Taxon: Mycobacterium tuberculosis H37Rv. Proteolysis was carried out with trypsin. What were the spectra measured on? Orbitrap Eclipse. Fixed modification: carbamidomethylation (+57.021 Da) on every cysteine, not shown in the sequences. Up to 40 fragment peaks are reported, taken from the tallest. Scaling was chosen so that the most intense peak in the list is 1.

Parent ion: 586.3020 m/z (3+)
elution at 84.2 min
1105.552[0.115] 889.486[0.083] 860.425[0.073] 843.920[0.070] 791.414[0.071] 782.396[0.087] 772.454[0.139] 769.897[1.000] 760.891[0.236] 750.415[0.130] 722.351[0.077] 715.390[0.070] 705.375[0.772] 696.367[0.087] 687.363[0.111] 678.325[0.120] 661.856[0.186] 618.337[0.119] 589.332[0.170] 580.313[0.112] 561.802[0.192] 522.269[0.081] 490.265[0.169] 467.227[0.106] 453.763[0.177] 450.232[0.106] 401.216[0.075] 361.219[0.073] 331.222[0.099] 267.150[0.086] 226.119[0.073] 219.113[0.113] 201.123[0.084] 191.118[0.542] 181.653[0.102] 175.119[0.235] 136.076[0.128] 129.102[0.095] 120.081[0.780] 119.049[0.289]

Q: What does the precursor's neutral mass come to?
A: Subtract 1.00728 from the m/z and multiply the result by 3: 1755.884 Da.

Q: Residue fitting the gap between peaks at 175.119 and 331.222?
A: The match is arginine (R): gap 156.103, residue mass 156.101.

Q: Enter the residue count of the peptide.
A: A total of 15 residues.

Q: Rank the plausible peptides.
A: AFESSLSEGLLYERR (prob. 99%)

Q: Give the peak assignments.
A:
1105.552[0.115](?) 889.486[0.083](y7-NH3) 860.425[0.073](?) 843.920[0.070](?) 791.414[0.071](?) 782.396[0.087](?) 772.454[0.139](?) 769.897[1.000](y13++) 760.891[0.236](y13-H2O++) 750.415[0.130](?) 722.351[0.077](?) 715.390[0.070](?) 705.375[0.772](y12++) 696.367[0.087](y12-H2O++) 687.363[0.111](?) 678.325[0.120](?) 661.856[0.186](y11++) 618.337[0.119](y10++) 589.332[0.170](?) 580.313[0.112](?) 561.802[0.192](y9++) 522.269[0.081](?) 490.265[0.169](?) 467.227[0.106](?) 453.763[0.177](y7++) 450.232[0.106](?) 401.216[0.075](?) 361.219[0.073](?) 331.222[0.099](y2) 267.150[0.086](?) 226.119[0.073](?) 219.113[0.113](b2) 201.123[0.084](internal-SL) 191.118[0.542](a2) 181.653[0.102](?) 175.119[0.235](y1) 136.076[0.128](imm Y) 129.102[0.095](?) 120.081[0.780](imm F) 119.049[0.289](?)

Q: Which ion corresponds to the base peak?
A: The peak at m/z 769.897 is assigned to y13++, which represents the last 13 residues (ESSLSEGLLYERR), charge 2+.